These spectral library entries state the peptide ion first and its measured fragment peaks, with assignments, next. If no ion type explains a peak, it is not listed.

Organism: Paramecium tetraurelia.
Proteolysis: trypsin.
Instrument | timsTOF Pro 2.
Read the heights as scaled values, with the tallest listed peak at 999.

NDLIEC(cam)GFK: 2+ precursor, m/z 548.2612
84.081 97 immonium K-NH3
86.096 999 immonium L/I
87.055 73 a1
88.039 172 immonium D
120.080 243 immonium F
129.101 342 y1-H2O
130.086 75 y1-NH3
147.112 100 y1
202.082 190 a2
212.065 55 b2-H2O
230.076 358 b2
294.179 63 y2
343.159 279 b3
351.201 92 y3
511.234 138 y4
622.260 157 y5-H2O
640.271 518 y5
753.349 490 y6
866.438 147 y7
Certainty: near certain

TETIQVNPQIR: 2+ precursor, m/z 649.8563
175.120 483 y1
314.133 440 b3-H2O
513.312 527 y4
627.357 443 y5
726.424 752 y6
854.483 999 y7
Certainty: near certain

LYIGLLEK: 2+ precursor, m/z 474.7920
84.081 24 immonium K-NH3
86.097 783 immonium L/I
129.102 61 y1-H2O
130.086 37 y1-NH3
136.075 840 immonium Y
147.112 84 y1
171.112 22 internal IG
215.138 27 internal LE-CO
243.133 36 internal LE
249.159 999 a2
258.143 78 y2-H2O
276.156 161 y2
284.196 214 internal IGL
389.237 152 y3
413.238 47 internal GLLE
447.261 40 b4
502.317 36 y4
559.341 392 y5
672.426 876 y6
835.481 116 y7
Certainty: near certain